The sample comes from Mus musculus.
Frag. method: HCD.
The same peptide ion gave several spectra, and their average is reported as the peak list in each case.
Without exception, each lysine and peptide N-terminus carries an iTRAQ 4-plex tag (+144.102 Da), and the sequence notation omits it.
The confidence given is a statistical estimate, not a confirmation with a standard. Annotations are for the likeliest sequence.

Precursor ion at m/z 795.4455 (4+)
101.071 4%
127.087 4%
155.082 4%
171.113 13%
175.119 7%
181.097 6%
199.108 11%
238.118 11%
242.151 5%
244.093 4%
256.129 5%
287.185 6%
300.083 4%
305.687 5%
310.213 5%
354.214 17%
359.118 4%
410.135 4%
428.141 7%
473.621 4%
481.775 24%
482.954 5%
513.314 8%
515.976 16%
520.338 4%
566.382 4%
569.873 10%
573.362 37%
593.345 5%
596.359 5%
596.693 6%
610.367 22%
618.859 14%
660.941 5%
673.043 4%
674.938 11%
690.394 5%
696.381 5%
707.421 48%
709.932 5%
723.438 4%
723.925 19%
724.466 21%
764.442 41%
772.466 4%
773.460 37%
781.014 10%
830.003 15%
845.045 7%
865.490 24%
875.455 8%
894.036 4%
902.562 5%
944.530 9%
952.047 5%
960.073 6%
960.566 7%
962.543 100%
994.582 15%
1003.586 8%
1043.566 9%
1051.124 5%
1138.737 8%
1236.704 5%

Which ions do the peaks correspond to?
101.071 [immonium Q]; 127.087 [internal-GP-CO]; 155.082 [internal-GP]; 171.113 [internal-PT-CO]; 175.119 [y_1]; 181.097 [internal-PT-H2O]; 199.108 [internal-PT]; 238.118 [internal-PTG-H2O]; 242.151 [internal-IQ]; 244.093 [internal-QD]; 256.129 [internal-PTG]; 287.185 [b_3-H3PO4^2+]; 305.687 [y_5^2+]; 310.213 [internal-VPI]; 354.214 [y_6^2+]; 359.118 [internal-QDD]; 481.775 [y_9^2+]; 482.954 [b_9^3+]; 513.314 [y_4]; 515.976 [b_10^3+]; 520.338 [b_6-H3PO4^2+]; 566.382 [internal-PPKV]; 569.873 [b_7-H3PO4^2+]; 573.362 [b_3-H3PO4]; 593.345 [y_5-NH3]; 596.359 [b_12^3+]; 596.693 [b_12^3+ M+1]; 610.367 [y_5]; 618.859 [b_7^2+]; 673.043 [b_14^3+]; 674.938 [b_9-H3PO4^2+]; 690.394 [y_6-NH3]; 707.421 [y_6]; 723.925 [b_9^2+]; 724.466 [b_10-H3PO4^2+]; 764.442 [y_7]; 773.460 [b_10^2+]; 781.014 [b_11-H3PO4^2+]; 830.003 [b_11^2+]; 845.045 [b_12-H3PO4^2+]; 865.490 [y_8]; 894.036 [b_12^2+]; 902.562 [b_13-H3PO4^2+]; 944.530 [y_9-H2O]; 960.073 [b_14-H3PO4^2+]; 960.566 [b_14-H3PO4^2+ M+1]; 962.543 [y_9]; 1003.586 [b_15-H3PO4^2+]; 1043.566 [b_15-H2O^2+]; 1138.737 [b_7-H3PO4]; 1236.704 [b_7]

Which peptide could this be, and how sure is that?
SKS(+79.97)PPKVPIVIQDDSLPTGPPPQIR
Certainty: very likely, 90%
Lower-ranked matches: S(+79.97)KSPPKVPIVIQDDSLPTGPPPQIR [long shot, 5%]